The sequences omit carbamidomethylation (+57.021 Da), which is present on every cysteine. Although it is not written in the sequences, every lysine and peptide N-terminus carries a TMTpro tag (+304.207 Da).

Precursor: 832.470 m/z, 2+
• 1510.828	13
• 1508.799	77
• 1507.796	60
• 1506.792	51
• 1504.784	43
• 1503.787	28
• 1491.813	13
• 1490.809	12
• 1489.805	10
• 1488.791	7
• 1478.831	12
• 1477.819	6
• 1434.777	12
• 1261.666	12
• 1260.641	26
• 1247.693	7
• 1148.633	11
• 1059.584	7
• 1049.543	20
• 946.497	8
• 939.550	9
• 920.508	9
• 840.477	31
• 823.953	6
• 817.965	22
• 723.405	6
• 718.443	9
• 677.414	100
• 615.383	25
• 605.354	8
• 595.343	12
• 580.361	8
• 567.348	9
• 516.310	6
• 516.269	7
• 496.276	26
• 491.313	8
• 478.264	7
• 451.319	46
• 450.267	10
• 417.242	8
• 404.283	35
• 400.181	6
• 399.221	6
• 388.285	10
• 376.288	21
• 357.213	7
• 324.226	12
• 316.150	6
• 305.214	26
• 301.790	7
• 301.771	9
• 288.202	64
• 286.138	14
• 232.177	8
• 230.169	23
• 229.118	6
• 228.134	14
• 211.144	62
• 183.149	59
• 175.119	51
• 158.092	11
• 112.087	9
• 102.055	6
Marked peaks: Imm-E = 102.055; Imm-R-17 = 112.087; y1-17 = 158.092; y1 = 175.119; y2 = 288.202; intact tag = 305.214; internal-LDS = 316.150; a1 = 376.288; b1 = 404.283; y3 = 417.242; b2 = 491.313; y4 = 516.310; b3 = 605.354; y5 = 615.383; b4 = 718.443; prec-17^2+ = 823.953; b6 = 920.508; y8 = 946.497; b7 = 1049.543; y9 = 1059.584; b8 = 1148.633; b9 = 1247.693; y11 = 1260.641; b11 = 1489.805; b11 M+1 = 1490.809; b11 M+2 = 1491.813
Suggested sequence: VSNLDSEVVELR
Reliability: highly likely
Molecular formula: C65[13C]7H123N17[15N]2O25
Calculated mass: 1662.9113 Da
Matched intensity: 33%
Bonds covered: 10 of 11
Protein: (thale cress) hypothetical protein (At1g16520, A0A178W1A5)
Protein positions: 41-52
Species: Arabidopsis thaliana

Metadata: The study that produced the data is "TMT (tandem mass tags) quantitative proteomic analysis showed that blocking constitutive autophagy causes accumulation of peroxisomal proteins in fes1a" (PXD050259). The analysed material came from Arabidopsis thaliana. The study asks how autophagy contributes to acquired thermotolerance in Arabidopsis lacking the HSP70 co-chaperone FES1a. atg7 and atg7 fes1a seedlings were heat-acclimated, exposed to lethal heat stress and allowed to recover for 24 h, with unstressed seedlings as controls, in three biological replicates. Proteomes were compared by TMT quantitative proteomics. Conditions of this sample: material: seedlings; medium: MS solid medium. The sample was digested using trypsin. Data were collected with HCD fragmentation on Q Exactive HF.